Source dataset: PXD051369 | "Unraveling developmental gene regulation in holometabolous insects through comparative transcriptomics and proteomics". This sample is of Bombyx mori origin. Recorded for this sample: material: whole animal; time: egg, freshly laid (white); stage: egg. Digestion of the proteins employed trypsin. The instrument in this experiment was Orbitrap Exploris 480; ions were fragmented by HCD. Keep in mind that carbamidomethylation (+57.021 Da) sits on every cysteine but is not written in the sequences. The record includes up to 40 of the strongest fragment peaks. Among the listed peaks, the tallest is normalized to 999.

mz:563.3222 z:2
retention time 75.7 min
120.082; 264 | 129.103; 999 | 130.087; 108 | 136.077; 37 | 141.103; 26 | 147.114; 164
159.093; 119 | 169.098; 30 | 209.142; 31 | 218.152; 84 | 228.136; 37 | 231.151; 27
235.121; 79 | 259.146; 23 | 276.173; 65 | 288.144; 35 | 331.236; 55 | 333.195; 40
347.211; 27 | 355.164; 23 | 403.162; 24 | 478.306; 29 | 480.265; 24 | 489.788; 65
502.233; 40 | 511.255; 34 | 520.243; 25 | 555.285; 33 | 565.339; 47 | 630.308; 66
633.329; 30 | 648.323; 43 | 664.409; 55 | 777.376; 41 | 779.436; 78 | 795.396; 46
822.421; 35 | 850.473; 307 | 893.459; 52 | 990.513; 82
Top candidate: FKADVSFLAK
Certainty: 99%
Competing matches: -
Mods: none
Calculated monoisotopic mass: 1124.6230 Da
Precursor mass error: +6.1 ppm
Bond coverage: 9 of 9
Neutral mass: 1124.630 Da
Order not fixed by the main ion series: none
Peak labels: Imm-F at 120.082 | y1-H2O at 129.103 | y1-NH3 at 130.087 | y1 at 147.114 | y2 at 218.152 | b2-NH3 at 259.146 | b2 at 276.173 | y3 at 331.236 | b3 at 347.211 | y4 at 478.306 | y9++ at 489.788 | y5 at 565.339 | y6 at 664.409 | y7 at 779.436 | y8 at 850.473
Probably mixed in: HPALNDFWK/2 at m/z 564.29, with b2 at 235.121 | y2 at 333.195 | y3 at 480.265 | y6 at 822.421 | y7 at 893.459 | y8 at 990.513